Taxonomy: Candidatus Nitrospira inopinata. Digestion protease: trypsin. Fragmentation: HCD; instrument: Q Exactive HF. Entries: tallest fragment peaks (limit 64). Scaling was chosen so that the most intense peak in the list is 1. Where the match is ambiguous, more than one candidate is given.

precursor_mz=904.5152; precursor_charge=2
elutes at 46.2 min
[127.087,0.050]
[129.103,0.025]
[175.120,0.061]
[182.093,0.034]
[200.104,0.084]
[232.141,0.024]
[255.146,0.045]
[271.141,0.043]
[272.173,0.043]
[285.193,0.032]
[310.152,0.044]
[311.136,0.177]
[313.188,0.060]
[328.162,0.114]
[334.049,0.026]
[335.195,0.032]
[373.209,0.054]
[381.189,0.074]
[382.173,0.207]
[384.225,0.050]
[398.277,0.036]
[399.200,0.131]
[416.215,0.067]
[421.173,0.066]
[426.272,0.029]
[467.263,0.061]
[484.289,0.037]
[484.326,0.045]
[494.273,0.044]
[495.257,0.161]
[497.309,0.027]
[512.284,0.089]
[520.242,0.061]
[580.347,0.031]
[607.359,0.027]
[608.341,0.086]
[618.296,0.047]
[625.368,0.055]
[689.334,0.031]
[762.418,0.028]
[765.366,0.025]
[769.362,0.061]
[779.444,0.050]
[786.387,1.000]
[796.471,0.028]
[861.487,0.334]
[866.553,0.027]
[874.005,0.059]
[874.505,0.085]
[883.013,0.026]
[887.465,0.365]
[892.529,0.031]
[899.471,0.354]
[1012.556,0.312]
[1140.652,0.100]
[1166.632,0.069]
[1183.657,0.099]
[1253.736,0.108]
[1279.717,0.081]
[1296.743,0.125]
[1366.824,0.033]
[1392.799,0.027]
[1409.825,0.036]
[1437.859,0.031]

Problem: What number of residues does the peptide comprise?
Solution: A total of 17 residues.

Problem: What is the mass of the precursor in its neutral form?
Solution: 1807.016 Da, where the mass equals 2 times (m/z − 1.00728).

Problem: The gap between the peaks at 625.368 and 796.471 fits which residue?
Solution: The gap comes to 171.103. The residue that fits is lysine (K) with carbamylation, residue mass 171.101.

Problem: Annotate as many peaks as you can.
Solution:
y_1 175.120
y_2 232.141
y_6 618.296
y_7 689.334
y_8 786.387
y_9 899.471
y_10 1012.556
y_11 1183.657
y_12 1296.743
y_13 1409.825
b_2 200.104
b_3 328.162
b_4 399.200
b_5 512.284
b_6 625.368
b_7 796.471
y_8-NH3 769.362
y_11-NH3 1166.632
y_12-NH3 1279.717
y_13-NH3 1392.799
b_2-H2O 182.093
b_3-H2O 310.152
b_3-NH3 311.136
b_4-H2O 381.189
b_4-NH3 382.173
b_5-H2O 494.273
b_5-NH3 495.257
b_6-H2O 607.359
b_6-NH3 608.341
b_7-NH3 779.444
b_8-NH3 892.529
a_5 484.289
internal AQA 271.141
internal LK[Carbamyl] 285.193
internal QAI 313.188
internal AQAI 384.225
internal ILK[Carbamyl] 398.277
internal QAIL 426.272

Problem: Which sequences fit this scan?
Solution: QAQAILK[Carbamyl]LLPAGNSQGR (confidence 90%)